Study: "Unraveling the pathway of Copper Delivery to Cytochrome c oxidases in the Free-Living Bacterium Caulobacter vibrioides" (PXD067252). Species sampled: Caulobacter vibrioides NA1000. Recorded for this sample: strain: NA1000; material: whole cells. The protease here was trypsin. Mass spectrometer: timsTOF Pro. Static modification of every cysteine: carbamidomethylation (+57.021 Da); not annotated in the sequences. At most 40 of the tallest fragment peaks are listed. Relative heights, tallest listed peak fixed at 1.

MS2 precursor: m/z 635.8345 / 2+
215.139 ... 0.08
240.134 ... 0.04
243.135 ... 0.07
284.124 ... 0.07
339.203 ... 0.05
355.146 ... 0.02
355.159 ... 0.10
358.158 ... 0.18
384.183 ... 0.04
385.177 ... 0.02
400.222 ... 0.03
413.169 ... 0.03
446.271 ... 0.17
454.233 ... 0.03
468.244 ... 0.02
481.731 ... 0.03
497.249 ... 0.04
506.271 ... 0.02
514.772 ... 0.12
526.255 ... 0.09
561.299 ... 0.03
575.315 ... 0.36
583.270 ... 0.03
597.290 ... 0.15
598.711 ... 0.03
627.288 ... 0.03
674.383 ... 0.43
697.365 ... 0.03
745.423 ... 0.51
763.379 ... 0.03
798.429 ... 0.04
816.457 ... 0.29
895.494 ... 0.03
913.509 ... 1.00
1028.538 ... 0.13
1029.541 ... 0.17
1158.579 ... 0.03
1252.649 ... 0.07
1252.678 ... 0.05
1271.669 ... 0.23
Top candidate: LEDPAAVESALR
Probability: 0.99
Modifications: none
Formula: C54H91N15O20
Calculated mass: 1269.6565 Da
Backbone bonds with an ion: 7 of 11
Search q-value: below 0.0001
From protein: tRNA-dihydrouridine synthase (CCNA_01813, A0A0H3CAD3)
Annotated peaks:
446.271,y4
575.315,y5
674.383,y6
745.423,y7
816.457,y8
913.509,y9
1028.538,y10
514.772,y10++
243.135,b2
358.158,b3
526.255,b5
597.290,b6
400.222,y8-NH3++
895.494,y9-H2O
215.139,a2
240.134,internal PAA
284.124,internal DPA
339.203,internal PAAV
355.159,internal DPAA
413.169,internal EDPA
468.244,internal PAAVE